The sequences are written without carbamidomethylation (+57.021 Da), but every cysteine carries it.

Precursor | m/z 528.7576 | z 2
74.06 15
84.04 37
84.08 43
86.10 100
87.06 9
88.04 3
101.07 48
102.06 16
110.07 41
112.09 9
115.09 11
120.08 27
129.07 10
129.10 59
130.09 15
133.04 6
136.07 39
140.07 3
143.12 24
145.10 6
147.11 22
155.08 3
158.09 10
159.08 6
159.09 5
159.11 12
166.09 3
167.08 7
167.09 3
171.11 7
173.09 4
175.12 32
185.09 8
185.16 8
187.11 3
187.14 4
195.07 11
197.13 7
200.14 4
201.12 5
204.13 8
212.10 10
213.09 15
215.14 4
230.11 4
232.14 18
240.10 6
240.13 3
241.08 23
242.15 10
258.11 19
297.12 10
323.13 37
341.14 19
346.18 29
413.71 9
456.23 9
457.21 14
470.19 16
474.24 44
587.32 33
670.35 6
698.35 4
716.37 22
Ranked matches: {"[-17.0265]-QTQELQNGR": "99%"}
Chemical formula: C42H69N15O17
Calculated mass: 1055.4996 Da
Precursor mass error: +1.0 ppm
Explained intensity: 58%
Backbone bonds with an ion: 7 of 8
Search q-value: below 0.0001
Precursor neutral mass: 1055.501 Da
Identified fragments: 74.06 imm(T), 84.04 a_1, 86.10 imm(L/I), 87.06 imm(N), 101.07 imm(Q), 102.06 imm(E), 112.09 imm(R-NH3), 158.09 y_1-NH3, 175.12 y_1, 185.09 a_2, 195.07 b_2-H2O, 212.10 internal TQ-H2O, 213.09 b_2, 230.11 internal TQ, 232.14 y_2, 240.10 internal QE-H2O, 242.15 internal LQ, 258.11 internal QE, 323.13 b_3-H2O, 341.14 b_3, 346.18 y_3, 413.71 y_7-H2O^2, 456.23 y_4-H2O, 457.21 y_4-NH3, 470.19 b_4, 474.24 y_4, 587.32 y_5, 698.35 y_6-H2O, 716.37 y_6

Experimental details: Source species: Phaeodactylum tricornutum. Sample details: material: cells. The sample was digested using trypsin. Instrument of acquisition: Q Exactive Plus.